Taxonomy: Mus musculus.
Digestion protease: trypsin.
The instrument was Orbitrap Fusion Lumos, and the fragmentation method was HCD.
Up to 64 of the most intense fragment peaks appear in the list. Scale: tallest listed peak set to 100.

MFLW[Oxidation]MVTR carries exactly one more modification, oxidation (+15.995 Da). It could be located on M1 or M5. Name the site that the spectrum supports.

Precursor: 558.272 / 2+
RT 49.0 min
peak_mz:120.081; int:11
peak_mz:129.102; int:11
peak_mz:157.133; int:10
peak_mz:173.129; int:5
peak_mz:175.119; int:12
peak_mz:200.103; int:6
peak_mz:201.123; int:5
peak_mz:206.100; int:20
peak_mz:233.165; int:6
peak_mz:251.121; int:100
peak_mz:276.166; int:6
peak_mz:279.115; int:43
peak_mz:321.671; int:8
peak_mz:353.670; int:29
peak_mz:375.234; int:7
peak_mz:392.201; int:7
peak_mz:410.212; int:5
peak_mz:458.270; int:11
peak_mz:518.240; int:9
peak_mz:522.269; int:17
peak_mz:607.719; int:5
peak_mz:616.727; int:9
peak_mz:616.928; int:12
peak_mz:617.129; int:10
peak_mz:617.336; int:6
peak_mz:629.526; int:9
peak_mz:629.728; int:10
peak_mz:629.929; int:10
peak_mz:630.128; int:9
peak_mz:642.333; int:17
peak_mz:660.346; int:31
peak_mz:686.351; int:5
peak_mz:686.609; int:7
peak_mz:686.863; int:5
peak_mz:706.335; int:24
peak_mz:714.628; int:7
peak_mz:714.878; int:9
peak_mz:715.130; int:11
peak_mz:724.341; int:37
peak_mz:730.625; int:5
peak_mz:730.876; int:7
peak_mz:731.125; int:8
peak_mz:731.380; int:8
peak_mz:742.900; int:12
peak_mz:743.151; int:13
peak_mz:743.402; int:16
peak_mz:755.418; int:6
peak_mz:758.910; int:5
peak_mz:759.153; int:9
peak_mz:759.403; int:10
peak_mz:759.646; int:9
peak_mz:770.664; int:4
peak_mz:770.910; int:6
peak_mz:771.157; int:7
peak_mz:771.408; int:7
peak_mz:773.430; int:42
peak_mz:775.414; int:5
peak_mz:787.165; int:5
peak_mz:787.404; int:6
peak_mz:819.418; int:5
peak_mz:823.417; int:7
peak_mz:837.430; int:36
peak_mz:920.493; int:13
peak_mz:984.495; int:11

The peptide is MFLW[Oxidation]M[Oxidation]VTR, with the modification on M5. Localization to M5 is in line with b2 at 279.115, y5 at 724.341 and y6 at 837.430; localization to M1 is not.

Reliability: fairly confident
Ions assigned: {"y1": 175.12, "y2": 276.17, "y3": 375.23, "y4": 522.27, "y5": 724.34, "y6": 837.43, "y7": 984.50, "b2": 279.12, "b3": 392.20, "y4-64": 458.27, "y5-64": 660.35, "y5-18": 706.34, "y5-18^2+": 353.67, "y6-64": 773.43, "y6-18": 819.42, "y6-18^2+": 410.21, "y7-64": 920.49, "a2": 251.12, "internal-VT-28": 173.13, "internal-VT": 201.12, "F immonium": 120.08}